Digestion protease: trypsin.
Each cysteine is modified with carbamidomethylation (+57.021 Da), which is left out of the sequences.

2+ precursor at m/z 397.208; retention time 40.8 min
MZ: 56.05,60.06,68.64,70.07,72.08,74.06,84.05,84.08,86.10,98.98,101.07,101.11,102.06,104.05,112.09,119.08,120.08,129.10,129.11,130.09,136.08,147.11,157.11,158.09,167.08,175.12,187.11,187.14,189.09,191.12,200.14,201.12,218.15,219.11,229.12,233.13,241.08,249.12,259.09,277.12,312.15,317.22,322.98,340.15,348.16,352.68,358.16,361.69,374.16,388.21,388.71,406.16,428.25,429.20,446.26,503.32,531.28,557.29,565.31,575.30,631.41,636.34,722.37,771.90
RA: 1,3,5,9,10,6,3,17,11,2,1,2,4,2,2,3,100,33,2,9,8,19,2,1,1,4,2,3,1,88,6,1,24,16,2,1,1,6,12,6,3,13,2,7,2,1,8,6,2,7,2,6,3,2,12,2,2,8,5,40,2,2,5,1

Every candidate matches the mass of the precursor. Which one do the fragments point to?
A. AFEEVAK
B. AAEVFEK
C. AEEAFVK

A, i.e. AFEEVAK.

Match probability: 99%
Labelled peaks: 72.08 Imm-V; 84.05 Imm-E-H2O; 84.08 Imm-K-NH3; 101.11 Imm-K; 102.06 Imm-E; 120.08 Imm-F; 129.10 y1-H2O; 130.09 y1-NH3; 147.11 y1; 191.12 a2; 200.14 y2-H2O; 201.12 y2-NH3; 218.15 y2; 219.11 b2; 229.12 internal EV; 241.08 internal EE-H2O; 249.12 internal FE-CO; 259.09 internal EE; 277.12 internal FE; 317.22 y3; 340.15 internal EEV-H2O; 348.16 b3; 352.68 y6-H2O++; 358.16 internal EEV; 361.69 y6++; 406.16 internal FEE; 428.25 y4-H2O; 429.20 internal EEVA; 446.26 y4; 557.29 y5-H2O; 575.30 y5; 722.37 y6